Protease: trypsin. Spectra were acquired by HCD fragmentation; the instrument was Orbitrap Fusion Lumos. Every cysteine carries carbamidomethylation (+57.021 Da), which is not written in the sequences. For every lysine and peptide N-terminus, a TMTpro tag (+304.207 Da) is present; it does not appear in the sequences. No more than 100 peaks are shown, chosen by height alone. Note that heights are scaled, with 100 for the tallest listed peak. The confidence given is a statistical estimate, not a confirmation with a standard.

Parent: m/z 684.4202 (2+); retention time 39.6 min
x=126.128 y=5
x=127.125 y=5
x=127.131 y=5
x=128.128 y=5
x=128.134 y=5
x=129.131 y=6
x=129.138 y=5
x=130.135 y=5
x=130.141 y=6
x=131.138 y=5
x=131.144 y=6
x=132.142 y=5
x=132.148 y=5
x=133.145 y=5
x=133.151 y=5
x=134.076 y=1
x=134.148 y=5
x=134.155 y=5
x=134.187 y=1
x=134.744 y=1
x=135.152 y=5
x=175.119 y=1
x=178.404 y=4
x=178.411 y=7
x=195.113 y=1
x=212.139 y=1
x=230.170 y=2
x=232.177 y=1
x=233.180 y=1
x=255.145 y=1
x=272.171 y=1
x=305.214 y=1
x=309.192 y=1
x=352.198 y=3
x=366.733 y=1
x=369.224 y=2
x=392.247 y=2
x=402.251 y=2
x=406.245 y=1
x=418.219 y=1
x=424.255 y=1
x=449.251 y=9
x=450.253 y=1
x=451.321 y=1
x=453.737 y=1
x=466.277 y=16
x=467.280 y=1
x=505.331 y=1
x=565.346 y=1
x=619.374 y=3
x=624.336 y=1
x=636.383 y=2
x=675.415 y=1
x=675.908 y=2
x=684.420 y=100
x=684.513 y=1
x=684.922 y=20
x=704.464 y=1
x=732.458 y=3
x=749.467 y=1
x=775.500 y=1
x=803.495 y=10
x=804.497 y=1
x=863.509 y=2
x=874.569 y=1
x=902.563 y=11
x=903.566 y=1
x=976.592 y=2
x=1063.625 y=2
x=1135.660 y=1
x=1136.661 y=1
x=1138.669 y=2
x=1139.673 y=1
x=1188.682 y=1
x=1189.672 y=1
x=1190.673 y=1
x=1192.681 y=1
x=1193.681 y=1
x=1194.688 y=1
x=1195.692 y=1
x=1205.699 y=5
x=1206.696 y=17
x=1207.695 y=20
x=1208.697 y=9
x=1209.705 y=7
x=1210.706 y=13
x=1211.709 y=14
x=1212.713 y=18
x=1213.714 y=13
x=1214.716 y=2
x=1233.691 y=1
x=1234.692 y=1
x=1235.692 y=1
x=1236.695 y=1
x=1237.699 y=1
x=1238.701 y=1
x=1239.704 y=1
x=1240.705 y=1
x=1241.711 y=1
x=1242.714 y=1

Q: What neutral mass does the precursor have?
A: (m/z − 1.00728) × 2 = 1366.826 Da.

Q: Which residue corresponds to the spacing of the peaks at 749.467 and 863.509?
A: The separation is 114.042, consistent with asparagine (N) at residue mass 114.043.

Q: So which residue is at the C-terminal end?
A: Arginine [R].

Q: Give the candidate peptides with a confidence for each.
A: SLNLAVPPPR [99%]

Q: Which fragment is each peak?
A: y1 (175.119), y2 (272.171), y3 (369.224), y4 (466.277), y5 (565.346), y6 (636.383), y7 (749.467), y8 (863.509), y9 (976.592), b1 (392.247), b2 (505.331), b3 (619.374), b4 (732.458), b5 (803.495), b6 (902.563), y2-NH3 (255.145), y3-NH3 (352.198), y4-NH3 (449.251), a4 (704.464), a5 (775.500), a6 (874.569), precursor-H2O 2+ (675.415), precursor-NH3 2+ (675.908), precursor 2+ (684.420), intact tag (305.214), reporter ion (126.128), reporter ion (127.125), reporter ion (127.131), reporter ion (128.128), reporter ion (128.134), reporter ion (129.131), reporter ion (129.138), reporter ion (130.135), reporter ion (130.141), reporter ion (131.138), reporter ion (131.144), reporter ion (132.142), reporter ion (132.148), reporter ion (133.145), reporter ion (133.151), reporter ion (134.148), reporter ion (134.155), reporter ion (135.152), y4-NH3 13C (450.253), y4 13C (467.280), precursor 2+ 13C (684.922), b5 13C (804.497), b6 13C (903.566)

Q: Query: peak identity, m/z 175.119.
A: The ion y1 accounts for m/z 175.119: the last residue (R), charge 1+.

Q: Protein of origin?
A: Epidermal growth factor receptor substrate 15 (EPS15, P42566), residues 93 to 102.

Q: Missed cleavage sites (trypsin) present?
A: It has none.

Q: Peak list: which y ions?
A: y1, y2, y3, y4, y5, y6, y7, y8 and y9.